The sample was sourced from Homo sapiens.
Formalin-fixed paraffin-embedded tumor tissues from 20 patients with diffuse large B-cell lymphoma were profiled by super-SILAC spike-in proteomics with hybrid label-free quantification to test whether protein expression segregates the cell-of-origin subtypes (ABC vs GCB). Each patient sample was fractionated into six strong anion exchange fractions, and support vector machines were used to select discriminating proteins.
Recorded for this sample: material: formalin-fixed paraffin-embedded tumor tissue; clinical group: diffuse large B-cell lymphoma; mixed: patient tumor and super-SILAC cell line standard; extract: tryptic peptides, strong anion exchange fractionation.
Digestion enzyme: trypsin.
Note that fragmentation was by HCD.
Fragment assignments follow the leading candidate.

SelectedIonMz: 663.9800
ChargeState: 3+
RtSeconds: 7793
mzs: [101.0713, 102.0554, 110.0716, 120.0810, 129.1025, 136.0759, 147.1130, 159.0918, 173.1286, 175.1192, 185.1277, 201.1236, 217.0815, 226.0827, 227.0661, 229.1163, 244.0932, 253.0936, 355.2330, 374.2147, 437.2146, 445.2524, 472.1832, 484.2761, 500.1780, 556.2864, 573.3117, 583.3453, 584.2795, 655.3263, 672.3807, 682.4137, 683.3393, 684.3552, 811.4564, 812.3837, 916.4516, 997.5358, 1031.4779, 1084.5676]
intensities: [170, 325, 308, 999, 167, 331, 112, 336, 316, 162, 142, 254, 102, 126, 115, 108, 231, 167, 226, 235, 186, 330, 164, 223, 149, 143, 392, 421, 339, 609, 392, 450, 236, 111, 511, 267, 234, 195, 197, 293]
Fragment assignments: 101.0713 (Imm-Q); 102.0554 (Imm-E); 110.0716 (Imm-H); 120.0810 (Imm-F); 175.1192 (y1); 185.1277 (int(IA)); 201.1236 (int(DI-28)); 229.1163 (int(DI)); 253.0936 (b2); 374.2147 (y4); 437.2146 (b4); 445.2524 (y5); 556.2864 (y6-17); 573.3117 (y6); 584.2795 (b5); 672.3807 (y7); 916.4516 (y9); 1031.4779 (y10)
Best candidate: HDIAFVEFDN(deam)EVQAGAAR
How sure: confident, 99%
Modifications: deamidation on N10
Precursor error: -2.3 ppm
Observed mass: 1988.918 Da